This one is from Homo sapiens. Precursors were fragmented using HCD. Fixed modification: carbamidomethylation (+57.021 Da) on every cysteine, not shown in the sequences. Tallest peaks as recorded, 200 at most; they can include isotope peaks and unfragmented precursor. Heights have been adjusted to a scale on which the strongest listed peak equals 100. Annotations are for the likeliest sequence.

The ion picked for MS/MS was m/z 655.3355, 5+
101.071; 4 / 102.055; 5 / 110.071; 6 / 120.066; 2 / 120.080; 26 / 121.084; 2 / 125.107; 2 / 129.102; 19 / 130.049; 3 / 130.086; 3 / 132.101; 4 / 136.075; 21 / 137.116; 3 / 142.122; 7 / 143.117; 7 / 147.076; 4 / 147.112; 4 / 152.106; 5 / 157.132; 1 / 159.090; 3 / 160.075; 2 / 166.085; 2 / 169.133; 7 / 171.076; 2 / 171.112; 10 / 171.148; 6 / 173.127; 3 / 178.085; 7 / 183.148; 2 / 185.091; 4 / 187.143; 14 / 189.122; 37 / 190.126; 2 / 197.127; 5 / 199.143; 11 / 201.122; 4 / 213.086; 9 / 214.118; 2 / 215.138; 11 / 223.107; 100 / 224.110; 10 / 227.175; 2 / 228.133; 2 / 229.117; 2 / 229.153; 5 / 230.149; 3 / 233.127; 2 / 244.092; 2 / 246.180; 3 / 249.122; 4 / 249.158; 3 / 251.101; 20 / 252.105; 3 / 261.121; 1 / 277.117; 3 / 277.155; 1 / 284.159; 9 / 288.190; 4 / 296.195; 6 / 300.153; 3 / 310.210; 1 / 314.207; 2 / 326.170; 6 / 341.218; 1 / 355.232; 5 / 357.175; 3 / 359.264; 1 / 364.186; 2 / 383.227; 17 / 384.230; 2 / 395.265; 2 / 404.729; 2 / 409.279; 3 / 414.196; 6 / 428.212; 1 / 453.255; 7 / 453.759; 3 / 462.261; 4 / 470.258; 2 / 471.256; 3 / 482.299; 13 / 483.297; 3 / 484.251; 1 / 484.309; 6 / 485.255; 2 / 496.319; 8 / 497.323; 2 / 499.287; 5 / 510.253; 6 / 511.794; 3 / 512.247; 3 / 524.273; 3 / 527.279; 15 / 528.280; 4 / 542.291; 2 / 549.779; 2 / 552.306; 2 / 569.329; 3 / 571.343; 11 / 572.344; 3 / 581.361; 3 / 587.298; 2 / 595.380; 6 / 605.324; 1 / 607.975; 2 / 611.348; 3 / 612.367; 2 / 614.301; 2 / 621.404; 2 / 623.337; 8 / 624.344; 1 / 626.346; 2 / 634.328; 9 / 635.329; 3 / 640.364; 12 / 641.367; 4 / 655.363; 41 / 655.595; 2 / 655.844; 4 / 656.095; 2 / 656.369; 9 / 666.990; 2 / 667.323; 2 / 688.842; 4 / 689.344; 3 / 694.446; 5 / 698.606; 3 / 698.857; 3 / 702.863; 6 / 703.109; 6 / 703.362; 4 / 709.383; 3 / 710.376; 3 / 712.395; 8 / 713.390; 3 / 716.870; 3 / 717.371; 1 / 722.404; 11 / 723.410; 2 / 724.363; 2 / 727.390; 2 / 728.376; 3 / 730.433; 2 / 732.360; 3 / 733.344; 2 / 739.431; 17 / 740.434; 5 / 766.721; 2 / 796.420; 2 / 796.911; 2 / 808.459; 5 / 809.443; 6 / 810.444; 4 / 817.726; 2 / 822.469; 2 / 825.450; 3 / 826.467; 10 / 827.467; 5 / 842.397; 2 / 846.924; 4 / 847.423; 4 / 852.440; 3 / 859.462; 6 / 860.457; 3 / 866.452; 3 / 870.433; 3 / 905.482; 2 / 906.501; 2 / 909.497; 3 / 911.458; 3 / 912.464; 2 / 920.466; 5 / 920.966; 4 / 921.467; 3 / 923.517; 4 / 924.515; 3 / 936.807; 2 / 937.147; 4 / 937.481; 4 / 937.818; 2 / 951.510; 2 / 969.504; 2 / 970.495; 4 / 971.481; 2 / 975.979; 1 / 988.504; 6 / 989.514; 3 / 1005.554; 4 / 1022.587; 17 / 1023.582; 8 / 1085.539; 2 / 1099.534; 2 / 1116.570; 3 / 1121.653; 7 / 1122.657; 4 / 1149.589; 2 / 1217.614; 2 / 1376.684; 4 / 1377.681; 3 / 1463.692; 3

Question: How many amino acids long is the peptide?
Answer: 27 residues.

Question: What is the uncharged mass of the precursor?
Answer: The value is 3271.641 Da, the product of (m/z − 1.00728) and 5.

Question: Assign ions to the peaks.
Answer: y1+ +K at 147.112 | y2+ +V at 246.180 | y3+ +L at 359.264 | y4+ +H at 496.319 | y5+ +D at 611.348 | y6+ +T at 712.395 | y7+ +F at 859.462 | y8+ +E at 988.504 | y9+ +Q at 1116.570 | y11+ +PY at 1376.684 | y11++ at 688.842 | y12++ +S at 732.360 | y14++ +TK at 846.924 | y15++ +F at 920.466 | y23+++ at 936.807 | y24+++ +T at 970.495 | b2+ +SY at 251.101 | b3+ +L at 364.186 | y1-H2O+ at 129.102 | y1-NH3+ at 130.086 | y2-NH3+ at 229.153 | y8-NH3+ at 971.481 | y9-NH3+ at 1099.534 | y9-H2O++ at 549.779 | y15-H2O++ at 911.458 | a2+ at 223.107 | internal-PDL at 326.170 | internal-PDLW at 512.247 | imm Q at 101.071 | imm E at 102.055 | imm H at 110.071 | imm F at 120.080 | imm Y at 136.075 | imm W at 159.090 | imm F 13C at 121.084 | a2+ 13C at 224.110 | b2+ 13C at 252.105 | y4+ 13C at 497.323 | y11++ 13C at 689.344 | y14++ 13C at 847.423 | y15++ 13C at 920.966 | y15++ 13C2 at 921.467 | y23+++ 13C at 937.147 | y23+++ 13C2 at 937.481 | y23+++ 13C3 at 937.818 | y8+ 13C at 989.514 | y11+ 13C at 1377.681

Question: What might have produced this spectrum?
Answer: SYLTPDLWKETVFTKSPYQEFTDHLVK 99%

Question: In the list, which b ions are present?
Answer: b2 and b3.

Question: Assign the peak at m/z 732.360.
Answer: Ion: y12++. m/z: 732.360. Corresponds to the last 12 residues (SPYQEFTDHLVK), charge 2+.